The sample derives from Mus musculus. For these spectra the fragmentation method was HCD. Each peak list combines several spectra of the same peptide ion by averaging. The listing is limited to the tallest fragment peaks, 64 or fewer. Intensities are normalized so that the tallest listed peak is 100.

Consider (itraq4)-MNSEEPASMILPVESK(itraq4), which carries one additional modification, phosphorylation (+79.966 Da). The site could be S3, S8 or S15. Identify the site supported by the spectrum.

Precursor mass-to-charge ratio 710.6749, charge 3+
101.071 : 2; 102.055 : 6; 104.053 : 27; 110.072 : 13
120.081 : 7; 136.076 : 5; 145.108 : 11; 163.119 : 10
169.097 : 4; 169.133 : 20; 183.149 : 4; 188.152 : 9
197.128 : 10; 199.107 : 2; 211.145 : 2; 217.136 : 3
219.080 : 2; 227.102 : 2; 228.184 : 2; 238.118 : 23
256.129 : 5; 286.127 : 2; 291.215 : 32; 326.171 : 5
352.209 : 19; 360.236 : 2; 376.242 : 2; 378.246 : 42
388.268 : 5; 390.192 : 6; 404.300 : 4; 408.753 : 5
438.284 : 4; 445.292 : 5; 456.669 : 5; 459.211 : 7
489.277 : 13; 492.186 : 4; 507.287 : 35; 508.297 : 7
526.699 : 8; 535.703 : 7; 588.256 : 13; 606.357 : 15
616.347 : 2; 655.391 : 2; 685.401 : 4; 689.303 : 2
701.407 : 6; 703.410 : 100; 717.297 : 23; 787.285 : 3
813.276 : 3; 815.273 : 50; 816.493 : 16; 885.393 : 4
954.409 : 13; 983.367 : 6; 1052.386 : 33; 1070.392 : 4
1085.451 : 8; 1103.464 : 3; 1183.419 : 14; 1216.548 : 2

Putting the modification on S3 matches b5 at 815.273 and b7 at 983.367; putting it on S8 does not. S3 fits y2 at 378.246, y5 at 703.410 and b5 at 815.273; the alternative, S15, fails to. It sits on S3: (itraq4)-MNS(ph)EEPASMILPVESK(itraq4).

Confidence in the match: 99%
Peak annotations: y1 = 291.215; y2 = 378.246; y3 = 507.287; y4 = 606.357; y5 = 703.410; y5(2+) = 352.209; y6 = 816.493; y6(2+) = 408.753; b2 = 390.192; b5 = 815.273; b7 = 983.367; b8 = 1070.392; y2-H2O = 360.236; y3-H2O = 489.277; y5-H2O = 685.401; b3-H3PO4 = 459.211; b4-H3PO4 = 588.256; b5-H3PO4 = 717.297; b7-H3PO4 = 885.393; b8-H2O = 1052.386; b9-H3PO4 = 1103.464; b9-H2O = 1183.419; b10-H3PO4 = 1216.548; a5 = 787.285; int PA = 169.097; int PV-CO = 169.133; int LP-CO = 183.149; int PV = 197.128; int EP-CO = 199.107; int LP = 211.145; int SM = 219.080; int EP = 227.102; int PAS-H2O = 238.118; int PAS = 256.129; int PVE = 326.171; imm E = 102.055; imm M = 104.053; tag ion = 145.108; y3+i = 508.297